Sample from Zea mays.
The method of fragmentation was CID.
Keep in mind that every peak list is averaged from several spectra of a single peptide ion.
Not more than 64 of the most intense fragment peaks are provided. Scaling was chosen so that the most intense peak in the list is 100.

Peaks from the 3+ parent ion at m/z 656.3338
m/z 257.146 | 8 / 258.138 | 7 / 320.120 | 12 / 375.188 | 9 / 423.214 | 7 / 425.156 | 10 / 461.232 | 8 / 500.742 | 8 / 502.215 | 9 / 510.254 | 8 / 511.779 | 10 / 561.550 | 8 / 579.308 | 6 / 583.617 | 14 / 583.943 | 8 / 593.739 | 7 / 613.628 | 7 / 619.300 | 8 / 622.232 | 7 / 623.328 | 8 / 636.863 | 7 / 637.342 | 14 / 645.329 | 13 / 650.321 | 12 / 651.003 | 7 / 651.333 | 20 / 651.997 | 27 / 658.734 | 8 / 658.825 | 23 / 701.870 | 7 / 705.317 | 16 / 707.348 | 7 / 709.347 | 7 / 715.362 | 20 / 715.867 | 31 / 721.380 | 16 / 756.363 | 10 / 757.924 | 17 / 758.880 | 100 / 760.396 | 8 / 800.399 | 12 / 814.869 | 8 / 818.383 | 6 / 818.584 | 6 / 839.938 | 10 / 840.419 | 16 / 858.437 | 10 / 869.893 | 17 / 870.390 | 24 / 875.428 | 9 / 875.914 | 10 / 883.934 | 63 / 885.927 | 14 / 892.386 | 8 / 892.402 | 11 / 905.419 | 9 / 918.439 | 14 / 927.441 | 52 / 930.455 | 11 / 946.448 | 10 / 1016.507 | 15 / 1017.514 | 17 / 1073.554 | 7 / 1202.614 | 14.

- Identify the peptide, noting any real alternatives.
    LSSYSLNSVSAHFLGEQK, confident, 99%

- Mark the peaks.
  758.880 is y14(2+) | 883.934 is y16(2+) | 927.441 is y17(2+) | 715.867 is y13(2+) iso1 | 658.825 is y12(2+) | 715.362 is y13(2+) | 651.333 is b6 | 1017.514 is y9 iso1 | 721.380 is y6 | 840.419 is y15(2+) | 1016.507 is y9 | 918.439 is y17-H2O(2+) | 1202.614 is y11 | 650.321 is p-H2O(3+) | 425.156 is int SSYS | 858.437 is y7 | 875.428 is y16-NH3(2+) | 623.328 is a6 | 461.232 is y4 | 258.138 is y2-NH3

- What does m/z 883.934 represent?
  m/z 883.934 is identified as y16(2+), representing the last 16 residues (SYSLNSVSAHFLGEQK), charge 2+.